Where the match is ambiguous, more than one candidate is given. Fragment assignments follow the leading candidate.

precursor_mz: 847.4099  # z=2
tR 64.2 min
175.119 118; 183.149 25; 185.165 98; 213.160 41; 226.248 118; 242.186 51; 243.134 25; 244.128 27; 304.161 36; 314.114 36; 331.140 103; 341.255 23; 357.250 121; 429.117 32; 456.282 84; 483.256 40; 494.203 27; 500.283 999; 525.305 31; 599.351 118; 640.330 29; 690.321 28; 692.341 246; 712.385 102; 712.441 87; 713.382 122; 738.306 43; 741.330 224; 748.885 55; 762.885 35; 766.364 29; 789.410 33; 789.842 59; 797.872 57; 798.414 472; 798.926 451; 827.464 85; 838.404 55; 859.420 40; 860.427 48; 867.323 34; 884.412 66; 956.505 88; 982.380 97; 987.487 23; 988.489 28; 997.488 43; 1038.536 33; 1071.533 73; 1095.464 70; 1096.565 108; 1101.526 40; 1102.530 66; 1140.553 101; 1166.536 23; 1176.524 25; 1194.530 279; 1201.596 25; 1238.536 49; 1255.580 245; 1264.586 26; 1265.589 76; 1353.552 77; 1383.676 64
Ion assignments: y1 = 175.119, y2 = 304.161, y4 = 500.283, y5 = 599.351, y6 = 712.441, y7 = 827.464, y8 = 956.505, y9 = 1071.533, y10 = 1238.536, y11 = 1353.552, y12²⁺ = 741.330, y13²⁺ = 797.872, b2 = 213.160, b3 = 341.255, b4 = 456.282, b6 = 738.306, b8 = 982.380, b9 = 1095.464, b10 = 1194.530, y4-NH3 = 483.256, y10-H3PO4 = 1140.553, y11-H3PO4 = 1255.580, y12-H3PO4 = 1383.676, y12-H3PO4²⁺ = 692.341, y13-H3PO4²⁺ = 748.885, b5-H3PO4 = 525.305, b6-H3PO4 = 640.330, b9-H3PO4 = 997.488, b10-H2O = 1176.524, a2 = 185.165, a10 = 1166.536, parent-H3PO4²⁺ = 798.414, parent-H2O²⁺ = 838.404, int. LK = 242.186, int. KD = 244.128
Match: VLKDS[+79.9663]DEDLVPVER (confidence 99%)
PTMs: phosphorylation on S5; Calculated mass: 1692.7971 Da; Matched intensity: 68%; Backbone bonds with an ion: 12 of 13; Precursor neutral mass: 1692.805 Da; Residues whose order the peaks leave open: P11-V12

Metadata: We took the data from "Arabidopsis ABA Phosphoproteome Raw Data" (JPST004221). This one is from Arabidopsis thaliana. Recorded for this sample: strain: Col-0; genotype: wild type; material: root; treatment: abscisic acid (ABA); dose: 50 µM; time: 0 min; extract: phosphopeptide enrichment (HAMMOC). enzyme=trypsin. Instrument used: Q Exactive. Fragmentation used: HCD.